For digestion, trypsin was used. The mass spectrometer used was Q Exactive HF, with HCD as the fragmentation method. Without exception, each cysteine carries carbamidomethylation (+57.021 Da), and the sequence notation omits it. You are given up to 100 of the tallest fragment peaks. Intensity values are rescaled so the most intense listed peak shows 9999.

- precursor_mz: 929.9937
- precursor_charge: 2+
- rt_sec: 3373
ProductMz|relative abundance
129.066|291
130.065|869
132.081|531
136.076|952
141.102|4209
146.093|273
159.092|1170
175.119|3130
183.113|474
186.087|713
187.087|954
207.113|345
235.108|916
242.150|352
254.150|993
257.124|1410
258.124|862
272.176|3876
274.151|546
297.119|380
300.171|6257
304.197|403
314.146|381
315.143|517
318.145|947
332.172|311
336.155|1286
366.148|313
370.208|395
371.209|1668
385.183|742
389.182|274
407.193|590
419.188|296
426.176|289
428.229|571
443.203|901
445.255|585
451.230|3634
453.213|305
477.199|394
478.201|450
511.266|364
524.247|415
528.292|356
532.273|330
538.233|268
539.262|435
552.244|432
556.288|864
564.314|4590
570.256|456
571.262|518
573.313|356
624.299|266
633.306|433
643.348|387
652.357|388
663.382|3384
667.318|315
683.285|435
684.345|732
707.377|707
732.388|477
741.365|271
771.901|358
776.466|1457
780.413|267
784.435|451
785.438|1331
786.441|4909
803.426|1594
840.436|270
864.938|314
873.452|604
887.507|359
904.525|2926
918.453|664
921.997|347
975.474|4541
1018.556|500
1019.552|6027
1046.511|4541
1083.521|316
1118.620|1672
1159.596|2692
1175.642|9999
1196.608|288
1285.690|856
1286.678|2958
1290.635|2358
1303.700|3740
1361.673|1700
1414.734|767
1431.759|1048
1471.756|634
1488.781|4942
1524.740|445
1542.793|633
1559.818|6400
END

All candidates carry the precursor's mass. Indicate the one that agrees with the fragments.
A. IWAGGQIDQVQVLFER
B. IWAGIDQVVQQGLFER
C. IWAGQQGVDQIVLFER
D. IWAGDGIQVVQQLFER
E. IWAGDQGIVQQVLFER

Pick C, IWAGQQGVDQIVLFER. Number of matched b and y ions: 14 for A, 11 for B, 25 for C, 12 for D and 14 for E.

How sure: firm
Fragment annotation:
y10: 1175.64
y14: 1559.82
b2: 300.17
y8: 1019.55
y13: 1488.78
y4: 564.31
a2: 272.18
y11: 1303.70
y3: 451.23
y5: 663.38
y1: 175.12
y11-NH3: 1286.68
y7: 904.53
y9: 1118.62
b3: 371.21
y6: 776.47
internal QQ: 257.12
imm W: 159.09
y12: 1431.76
internal WAGQ: 443.20
b5: 556.29
internal WA: 258.12
y11-H2O: 1285.69
y12-NH3: 1414.73
internal AGQQ: 385.18
b6: 684.35
internal GQ: 186.09
y12-H2O++: 707.38
y13-NH3: 1471.76
y14-NH3: 1542.79
y15++: 873.45
b4: 428.23
internal WAG: 315.14
b5-NH3: 539.26
y11++: 652.36
y11-H2O++: 643.35
internal GQQ: 314.15
y7-NH3: 887.51
y14-NH3++: 771.90
a5: 528.29
internal QI: 242.15
b10: 1083.52
b6-NH3: 667.32
y15-NH3++: 864.94
internal AG: 129.07
b11: 1196.61
b7: 741.37
b8: 840.44
y14++: 780.41
Probable co-eluting peptide: YATYAMLAGDASILDER/2 at m/z 930.44, with b2 235.11, b3 336.16, y3 419.19, y4 532.27, b5 570.26, y6 732.39, y7 803.43, y8 918.45, y9 975.47, y10 1046.51, y11 1159.60, y12 1290.64, y13 1361.67, y14 1524.74